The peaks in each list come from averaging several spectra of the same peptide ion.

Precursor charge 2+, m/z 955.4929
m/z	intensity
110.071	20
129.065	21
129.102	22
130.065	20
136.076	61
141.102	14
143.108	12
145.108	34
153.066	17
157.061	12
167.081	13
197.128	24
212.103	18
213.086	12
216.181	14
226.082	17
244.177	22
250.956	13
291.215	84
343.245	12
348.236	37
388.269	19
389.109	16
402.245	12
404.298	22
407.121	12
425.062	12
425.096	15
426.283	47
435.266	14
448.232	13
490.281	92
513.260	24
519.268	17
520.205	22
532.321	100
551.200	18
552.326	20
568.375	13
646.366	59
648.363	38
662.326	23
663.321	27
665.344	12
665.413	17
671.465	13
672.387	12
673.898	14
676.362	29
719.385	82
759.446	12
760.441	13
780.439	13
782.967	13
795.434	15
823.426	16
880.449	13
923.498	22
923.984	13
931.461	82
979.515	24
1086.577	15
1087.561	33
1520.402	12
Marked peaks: y3+ +C[Carbamidomethyl]IR (448.232); y4+ +A (519.268); y6+ +SL (719.385); y8+ +PD (931.461); y10+ +GV (1087.561); b1+ +[iTRAQ4plex]-V (244.177); b2+ +V (343.245); b3+ +M[Oxidation] (490.281); b4+ +W (676.362); b5+ +F (823.426); b6+ +G (880.449); b7+ +V (979.515); b3-CH4SO+ (426.283); a1+ (216.181); a4+ (648.363); a5+ (795.434); precursor-CH4SO++ (923.498); whole tag (145.108); precursor-CH4SO++ iso1 (923.984)
ID: [iTRAQ4plex]-VVM[Oxidation]WFGVPDSLAC[Carbamidomethyl]IR - 99%
Modifications: an iTRAQ 4-plex tag on the N-terminus, oxidation on M3 and carbamidomethylation on C13
Theoretical neutral mass: 1908.9712 Da
Bond coverage: 10 of 14

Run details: The sample was sourced from Plasmodium falciparum. Dissociation method: HCD.